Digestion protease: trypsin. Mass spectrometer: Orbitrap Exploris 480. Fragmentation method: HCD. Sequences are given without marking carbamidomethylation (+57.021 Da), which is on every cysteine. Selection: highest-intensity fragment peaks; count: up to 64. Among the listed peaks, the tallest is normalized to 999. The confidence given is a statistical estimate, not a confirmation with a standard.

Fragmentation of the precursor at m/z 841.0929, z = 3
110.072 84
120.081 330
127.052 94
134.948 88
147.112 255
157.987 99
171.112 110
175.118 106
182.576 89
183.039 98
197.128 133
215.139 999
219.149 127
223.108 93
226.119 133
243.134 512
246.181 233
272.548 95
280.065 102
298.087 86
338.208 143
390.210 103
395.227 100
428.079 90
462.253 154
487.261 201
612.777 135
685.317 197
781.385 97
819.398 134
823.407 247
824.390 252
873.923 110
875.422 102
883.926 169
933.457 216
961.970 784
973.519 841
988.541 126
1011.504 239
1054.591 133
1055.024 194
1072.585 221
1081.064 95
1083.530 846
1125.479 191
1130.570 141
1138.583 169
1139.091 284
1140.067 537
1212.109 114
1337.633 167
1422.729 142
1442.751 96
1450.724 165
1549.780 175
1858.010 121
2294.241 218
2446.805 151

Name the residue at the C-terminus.
Lysine, K.

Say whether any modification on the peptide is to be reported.
No modification to report.

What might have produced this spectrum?
EILGSVGVEADEDRIESFLSEVK
Match probability: 99%

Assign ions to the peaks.
ion	m/z
y(1)	147.112
y(2)	246.181
y(4)	462.253
y(14)++	819.398
y(15)++	883.926
y(16)++	933.457
y(17)++	961.970
y(18)++	1011.504
y(19)++	1055.024
y(20)++	1083.530
y(21)++	1140.067
b(2)	243.134
b(3)-H2O	338.208
b(4)-H2O	395.227
a(2)	215.139
int(LG)	171.112
imm. F	120.081

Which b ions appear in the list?
b2.

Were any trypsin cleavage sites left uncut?
1, after R14.

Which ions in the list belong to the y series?
y1, y2, y4, y14, y15, y16, y17, y18, y19, y20 and y21.